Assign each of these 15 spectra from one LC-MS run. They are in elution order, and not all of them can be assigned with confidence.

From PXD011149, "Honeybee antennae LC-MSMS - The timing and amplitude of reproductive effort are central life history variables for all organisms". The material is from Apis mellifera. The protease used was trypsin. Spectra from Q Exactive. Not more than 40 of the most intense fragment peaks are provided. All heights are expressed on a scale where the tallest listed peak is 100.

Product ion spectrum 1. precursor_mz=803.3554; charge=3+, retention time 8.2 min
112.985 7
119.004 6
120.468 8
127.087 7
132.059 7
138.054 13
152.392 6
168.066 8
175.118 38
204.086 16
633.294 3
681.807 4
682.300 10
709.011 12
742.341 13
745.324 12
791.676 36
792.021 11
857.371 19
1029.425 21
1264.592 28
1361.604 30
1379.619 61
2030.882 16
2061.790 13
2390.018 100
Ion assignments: no ion series assigned
Best match: unidentified

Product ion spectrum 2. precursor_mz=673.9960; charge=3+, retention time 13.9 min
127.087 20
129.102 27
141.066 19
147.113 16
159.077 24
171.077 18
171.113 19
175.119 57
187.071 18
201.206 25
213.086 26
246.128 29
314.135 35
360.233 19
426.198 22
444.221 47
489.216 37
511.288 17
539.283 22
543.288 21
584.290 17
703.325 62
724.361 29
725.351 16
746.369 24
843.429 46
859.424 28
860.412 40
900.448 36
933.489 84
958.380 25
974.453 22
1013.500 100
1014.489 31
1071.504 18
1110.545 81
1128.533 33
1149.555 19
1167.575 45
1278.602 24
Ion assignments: no ion series assigned
Best match: unknown

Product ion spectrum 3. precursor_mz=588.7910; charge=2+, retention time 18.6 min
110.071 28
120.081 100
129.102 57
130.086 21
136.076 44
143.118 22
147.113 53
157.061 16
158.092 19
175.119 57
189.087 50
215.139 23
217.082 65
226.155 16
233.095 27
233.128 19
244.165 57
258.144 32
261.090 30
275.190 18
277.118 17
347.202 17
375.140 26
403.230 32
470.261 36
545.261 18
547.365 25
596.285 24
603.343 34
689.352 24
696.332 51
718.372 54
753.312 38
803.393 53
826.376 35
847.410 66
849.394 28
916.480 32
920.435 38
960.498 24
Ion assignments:
- 147.11: y(1)
- 403.23: y(4)
- 603.34: y(6)
- 718.37: y(7)
- 847.41: y(8)
- 960.50: y(9)
- 217.08: b(2)
- 129.10: y(1)-H2O
- 130.09: y(1)-NH3
- 189.09: a(2)
- 258.14: internal SLG
Best match: SEIEDSLGQAK (secure)
Error: +0.4 ppm; Matched intensity: 34%; Cleavages seen: 6 of 10; Residues the ladder does not order: S1-E2, S6-L7, G8-A10

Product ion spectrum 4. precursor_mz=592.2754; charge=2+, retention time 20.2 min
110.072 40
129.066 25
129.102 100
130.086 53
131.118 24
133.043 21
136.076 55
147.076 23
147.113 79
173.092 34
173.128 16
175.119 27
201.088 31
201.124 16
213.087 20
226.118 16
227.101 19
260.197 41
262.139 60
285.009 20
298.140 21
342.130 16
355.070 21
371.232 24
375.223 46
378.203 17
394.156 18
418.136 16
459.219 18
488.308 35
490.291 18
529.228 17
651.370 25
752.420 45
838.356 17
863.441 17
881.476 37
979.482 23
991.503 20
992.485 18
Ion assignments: no ion series assigned
Best match: none found

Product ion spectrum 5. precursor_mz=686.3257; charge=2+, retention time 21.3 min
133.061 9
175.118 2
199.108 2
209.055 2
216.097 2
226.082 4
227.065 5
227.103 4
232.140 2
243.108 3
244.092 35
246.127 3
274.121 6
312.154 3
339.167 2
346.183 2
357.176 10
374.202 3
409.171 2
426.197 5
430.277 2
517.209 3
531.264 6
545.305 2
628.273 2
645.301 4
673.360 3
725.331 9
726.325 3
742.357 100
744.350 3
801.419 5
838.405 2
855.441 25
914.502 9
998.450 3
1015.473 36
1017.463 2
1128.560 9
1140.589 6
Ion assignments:
- 175.12: y(1)
- 1015.47: y(9)
- 1128.56: y(10)
- 244.09: b(2)
- 357.18: b(3)
- 998.45: y(9)-NH3
- 226.08: b(2)-H2O
- 227.07: b(2)-NH3
- 339.17: b(3)-H2O
- 216.10: a(2)
Best match: DQIGHDGNMTKR (favoured)

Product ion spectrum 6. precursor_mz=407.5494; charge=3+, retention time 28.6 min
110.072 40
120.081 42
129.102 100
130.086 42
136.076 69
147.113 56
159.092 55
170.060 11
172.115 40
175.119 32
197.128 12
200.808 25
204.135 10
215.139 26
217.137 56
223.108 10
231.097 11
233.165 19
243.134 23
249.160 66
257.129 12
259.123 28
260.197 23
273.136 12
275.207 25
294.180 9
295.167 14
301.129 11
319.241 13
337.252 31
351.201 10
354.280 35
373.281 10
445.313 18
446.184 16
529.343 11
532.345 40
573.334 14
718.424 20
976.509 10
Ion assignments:
- 147.11: y(1)
- 275.21: y(2)
- 445.31: y(4)
- 532.35: y(5)
- 718.42: y(6)
- 976.51: y(8)
- 129.10: y(1)-H2O
- 130.09: y(1)-NH3
- 351.20: y(6)-NH3(2+)
- 217.14: a(2)
- 159.09: imm. W
Best match: MIEEWSGIKK (secure)
Error: -0.6 ppm; Matched intensity: 39%; Cleavages seen: 6 of 9; Residues the ladder does not order: M1-I2, G7-I8

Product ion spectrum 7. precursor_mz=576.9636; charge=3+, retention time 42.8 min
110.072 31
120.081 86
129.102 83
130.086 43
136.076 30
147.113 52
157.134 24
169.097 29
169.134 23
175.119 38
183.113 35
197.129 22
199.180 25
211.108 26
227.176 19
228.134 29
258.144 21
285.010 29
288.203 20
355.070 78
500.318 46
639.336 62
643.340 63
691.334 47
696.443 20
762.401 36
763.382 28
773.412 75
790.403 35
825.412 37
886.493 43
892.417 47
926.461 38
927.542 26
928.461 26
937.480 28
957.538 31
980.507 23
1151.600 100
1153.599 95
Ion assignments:
- 147.11: y(1)
- 643.34: y(11)(2+)
- 258.14: b(2)
- 790.40: b(6)
- 129.10: y(1)-H2O
- 130.09: y(1)-NH3
- 825.41: y(7)-NH3
- 762.40: a(6)
Best match: KEWMKSPENPLNQK (uncertain)

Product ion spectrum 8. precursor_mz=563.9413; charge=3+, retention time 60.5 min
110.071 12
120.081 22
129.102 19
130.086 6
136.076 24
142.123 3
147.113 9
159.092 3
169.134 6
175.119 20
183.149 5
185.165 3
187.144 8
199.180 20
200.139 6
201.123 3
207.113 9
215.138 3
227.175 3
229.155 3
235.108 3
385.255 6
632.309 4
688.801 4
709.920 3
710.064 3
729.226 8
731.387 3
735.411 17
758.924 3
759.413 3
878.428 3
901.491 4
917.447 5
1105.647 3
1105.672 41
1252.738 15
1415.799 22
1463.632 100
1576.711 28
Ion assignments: no ion series assigned
Best match: not identified

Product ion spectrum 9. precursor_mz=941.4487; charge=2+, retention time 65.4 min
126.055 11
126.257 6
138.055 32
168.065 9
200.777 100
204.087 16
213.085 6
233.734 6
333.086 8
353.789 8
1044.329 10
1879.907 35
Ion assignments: no ion series assigned
Best match: no reliable match

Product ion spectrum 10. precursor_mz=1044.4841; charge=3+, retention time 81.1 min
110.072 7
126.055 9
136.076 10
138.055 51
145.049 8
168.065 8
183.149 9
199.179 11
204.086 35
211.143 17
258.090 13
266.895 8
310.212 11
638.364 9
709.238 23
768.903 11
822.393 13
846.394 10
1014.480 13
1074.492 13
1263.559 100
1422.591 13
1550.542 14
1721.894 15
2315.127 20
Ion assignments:
- 822.39: y(7)
- 1263.56: y(11)
- 211.14: b(2)
- 1074.49: b(10)
- 183.15: a(2)
Best match: IPTVQFGSDEPINNPC[Carbamidomethyl]VPSPC[Carbamidomethyl]GPFSVC[Carbamidomethyl]R (uncertain)

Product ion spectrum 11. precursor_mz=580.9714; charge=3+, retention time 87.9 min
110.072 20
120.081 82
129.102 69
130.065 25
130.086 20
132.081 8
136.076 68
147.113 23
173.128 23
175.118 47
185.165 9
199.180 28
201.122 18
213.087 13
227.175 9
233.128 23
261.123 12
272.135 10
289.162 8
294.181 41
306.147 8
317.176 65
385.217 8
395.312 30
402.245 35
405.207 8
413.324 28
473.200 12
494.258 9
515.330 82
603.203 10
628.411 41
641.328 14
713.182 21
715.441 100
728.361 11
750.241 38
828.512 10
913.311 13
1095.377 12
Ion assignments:
- 147.11: y(1)
- 294.18: y(2)
- 494.26: y(4)
- 641.33: y(5)
- 728.36: y(6)
- 227.18: b(2)
- 129.10: y(1)-H2O
- 130.09: y(1)-NH3
- 199.18: a(2)
- 306.15: internal SFA
- 473.20: internal PYPD
- 120.08: imm. F
- 136.08: imm. Y
Best match: LLKPYPDWSFAEFK (probable)
Error: +0.0 ppm; Matched intensity: 35%; Cleavages seen: 6 of 13; Residues the ladder does not order: K3-W8, A11-E12
Probably co-isolated: M[Oxidation]PC[Carbamidomethyl]TEDYLSLILNR (3+, m/z 580.95): y(1) 175.12, y(2) 289.16, y(3) 402.25, y(4) 515.33, y(5) 628.41, y(6) 715.44, b(6) 750.24, b(7) 913.31

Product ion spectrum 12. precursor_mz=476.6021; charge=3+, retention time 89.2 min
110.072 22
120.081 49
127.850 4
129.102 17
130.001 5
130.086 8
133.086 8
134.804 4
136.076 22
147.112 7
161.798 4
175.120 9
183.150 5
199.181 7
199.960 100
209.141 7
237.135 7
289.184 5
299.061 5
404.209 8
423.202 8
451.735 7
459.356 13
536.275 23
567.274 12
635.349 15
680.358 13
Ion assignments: no ion series assigned
Best match: unknown

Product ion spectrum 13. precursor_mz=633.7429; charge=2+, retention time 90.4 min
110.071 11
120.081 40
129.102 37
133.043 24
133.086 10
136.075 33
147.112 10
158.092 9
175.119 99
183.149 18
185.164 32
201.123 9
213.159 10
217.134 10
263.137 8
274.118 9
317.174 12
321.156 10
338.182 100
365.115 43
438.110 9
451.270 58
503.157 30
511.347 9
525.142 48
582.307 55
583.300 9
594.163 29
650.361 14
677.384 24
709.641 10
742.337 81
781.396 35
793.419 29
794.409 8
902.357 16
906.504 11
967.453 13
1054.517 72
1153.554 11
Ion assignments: no ion series assigned
Best match: not identified

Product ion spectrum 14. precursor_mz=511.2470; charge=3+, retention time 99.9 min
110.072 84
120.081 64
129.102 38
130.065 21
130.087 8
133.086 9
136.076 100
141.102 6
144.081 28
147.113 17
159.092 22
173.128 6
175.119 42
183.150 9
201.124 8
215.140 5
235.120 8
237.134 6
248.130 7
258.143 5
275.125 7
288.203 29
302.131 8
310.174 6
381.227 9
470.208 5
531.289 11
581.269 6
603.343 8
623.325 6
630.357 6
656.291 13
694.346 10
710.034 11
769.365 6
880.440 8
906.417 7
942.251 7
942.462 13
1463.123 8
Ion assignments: no ion series assigned
Best match: not identified

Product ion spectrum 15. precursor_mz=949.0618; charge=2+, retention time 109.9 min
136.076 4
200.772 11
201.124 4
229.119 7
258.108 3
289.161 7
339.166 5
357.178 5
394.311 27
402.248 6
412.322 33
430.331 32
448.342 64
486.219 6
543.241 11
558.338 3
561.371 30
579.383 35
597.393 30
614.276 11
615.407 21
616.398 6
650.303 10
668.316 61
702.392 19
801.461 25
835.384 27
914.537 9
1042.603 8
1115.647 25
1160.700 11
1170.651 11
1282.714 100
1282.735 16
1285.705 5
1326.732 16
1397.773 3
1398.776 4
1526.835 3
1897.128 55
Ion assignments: no ion series assigned
Best match: no peptide assigned